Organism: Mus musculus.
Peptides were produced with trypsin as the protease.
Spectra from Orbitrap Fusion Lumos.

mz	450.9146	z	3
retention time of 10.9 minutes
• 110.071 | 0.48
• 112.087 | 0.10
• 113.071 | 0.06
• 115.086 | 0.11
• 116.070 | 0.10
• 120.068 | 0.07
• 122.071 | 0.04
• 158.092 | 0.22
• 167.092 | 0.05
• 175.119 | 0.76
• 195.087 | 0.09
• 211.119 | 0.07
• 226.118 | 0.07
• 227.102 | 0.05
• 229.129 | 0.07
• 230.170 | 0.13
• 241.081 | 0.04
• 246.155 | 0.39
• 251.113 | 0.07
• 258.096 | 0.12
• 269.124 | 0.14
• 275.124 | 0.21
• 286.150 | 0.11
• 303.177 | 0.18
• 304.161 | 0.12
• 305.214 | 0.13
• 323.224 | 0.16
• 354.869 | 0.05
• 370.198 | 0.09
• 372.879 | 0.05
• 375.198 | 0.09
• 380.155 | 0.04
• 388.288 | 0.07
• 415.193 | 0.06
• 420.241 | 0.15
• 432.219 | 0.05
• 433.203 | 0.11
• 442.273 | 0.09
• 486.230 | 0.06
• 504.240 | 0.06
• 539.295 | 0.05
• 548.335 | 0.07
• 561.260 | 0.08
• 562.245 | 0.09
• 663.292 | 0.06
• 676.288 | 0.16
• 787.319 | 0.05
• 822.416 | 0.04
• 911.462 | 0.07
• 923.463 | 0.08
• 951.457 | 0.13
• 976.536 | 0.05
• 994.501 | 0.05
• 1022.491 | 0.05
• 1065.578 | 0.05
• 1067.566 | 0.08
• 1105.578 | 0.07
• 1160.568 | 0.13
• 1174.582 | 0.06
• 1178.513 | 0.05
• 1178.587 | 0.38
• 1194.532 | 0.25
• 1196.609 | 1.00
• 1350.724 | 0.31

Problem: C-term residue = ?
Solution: R (arginine).

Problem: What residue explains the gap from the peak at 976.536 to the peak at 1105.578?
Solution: With a residue mass of 129.043, glutamate (E) matches the gap of 129.042.

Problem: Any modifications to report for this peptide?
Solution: Yes (a TMTpro tag on K4).

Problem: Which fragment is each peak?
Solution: 175.119 y1 +R | 246.155 y2 +A | 375.198 y3 +E | 504.240 y4 +E | 1065.578 y6 +EK[TMTpro] | 286.150 b2 +ER | 415.193 b3 +E | 976.536 b5 +K[TMTpro]E | 1105.578 b6 +E | 158.092 y1-NH3 | 229.129 y2-NH3 | 486.230 y4-H2O | 269.124 b2-NH3 | 1350.724 precursor | 112.087 R-NH3 immonium | 305.214 whole tag

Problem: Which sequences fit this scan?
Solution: {"EREK[TMTpro]EEAR": "99%"}

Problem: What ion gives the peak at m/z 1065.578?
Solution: Peak at m/z 1065.578, assigned y6: the last 6 residues (EKEEAR), charge 1+.